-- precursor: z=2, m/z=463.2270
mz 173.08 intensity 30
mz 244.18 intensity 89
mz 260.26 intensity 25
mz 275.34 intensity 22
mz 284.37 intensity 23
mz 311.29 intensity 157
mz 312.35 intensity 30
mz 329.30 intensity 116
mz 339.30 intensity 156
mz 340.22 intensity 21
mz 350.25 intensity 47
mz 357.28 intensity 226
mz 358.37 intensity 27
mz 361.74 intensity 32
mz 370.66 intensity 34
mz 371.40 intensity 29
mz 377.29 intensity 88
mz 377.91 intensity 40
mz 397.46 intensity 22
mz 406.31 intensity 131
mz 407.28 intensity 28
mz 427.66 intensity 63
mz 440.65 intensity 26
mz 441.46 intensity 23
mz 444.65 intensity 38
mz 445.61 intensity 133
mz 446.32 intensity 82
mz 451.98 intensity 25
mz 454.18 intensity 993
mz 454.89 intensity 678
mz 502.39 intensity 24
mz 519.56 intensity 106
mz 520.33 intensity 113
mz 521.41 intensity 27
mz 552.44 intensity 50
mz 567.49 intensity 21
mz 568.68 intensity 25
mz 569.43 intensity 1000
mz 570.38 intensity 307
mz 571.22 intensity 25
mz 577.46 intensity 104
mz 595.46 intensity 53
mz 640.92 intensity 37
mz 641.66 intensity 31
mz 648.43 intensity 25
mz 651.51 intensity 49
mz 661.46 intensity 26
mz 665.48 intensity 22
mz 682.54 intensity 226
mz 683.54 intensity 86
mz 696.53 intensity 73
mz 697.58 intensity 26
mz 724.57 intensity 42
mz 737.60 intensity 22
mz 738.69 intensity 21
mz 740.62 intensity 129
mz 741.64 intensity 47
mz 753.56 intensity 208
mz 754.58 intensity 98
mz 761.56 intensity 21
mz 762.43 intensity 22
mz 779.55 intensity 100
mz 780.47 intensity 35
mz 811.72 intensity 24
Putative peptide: GDAIYMQK (99%)
Elemental formula: C40H64N10O13S
Calculated mass: 924.4375 Da
Mass error: +2.1 ppm
Explained intensity: 64%
Bonds covered: 6 of 7
Order not fixed by the main ion series: G1-D2
Fragment matches: y4 at 569.43; precursor-18^2 at 454.18; y4+i at 570.38; b4 at 357.28; y5 at 682.54; y6 at 753.56; b4-18 at 339.30; y3 at 406.31; a4 at 329.30; b5 at 520.33; b7 at 779.55; y6+i at 754.58; b3 at 244.18; y6^2 at 377.29; y5+i at 683.54; y4-17 at 552.44; b6 at 651.51; b7+i at 780.47; b2 at 173.08; y3+i at 407.28; b5+i at 521.41; b4+i at 358.37; b5-18 at 502.39; b7-17 at 762.43; y2 at 275.34; y5-17 at 665.48

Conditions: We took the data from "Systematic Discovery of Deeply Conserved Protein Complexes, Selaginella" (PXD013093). The sample derives from Selaginella moellendorffii. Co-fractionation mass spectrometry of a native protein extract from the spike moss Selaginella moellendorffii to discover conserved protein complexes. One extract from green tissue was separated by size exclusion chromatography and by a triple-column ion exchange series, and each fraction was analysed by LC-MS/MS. The sample: run type: fraction series; material: green tissue; extract: native protein extract, size exclusion chromatography; fraction: SEC fraction 23. Digest: trypsin. Source instrument: Orbitrap Fusion Lumos. Fragment masses are of low resolution, good to about 0.5 m/z.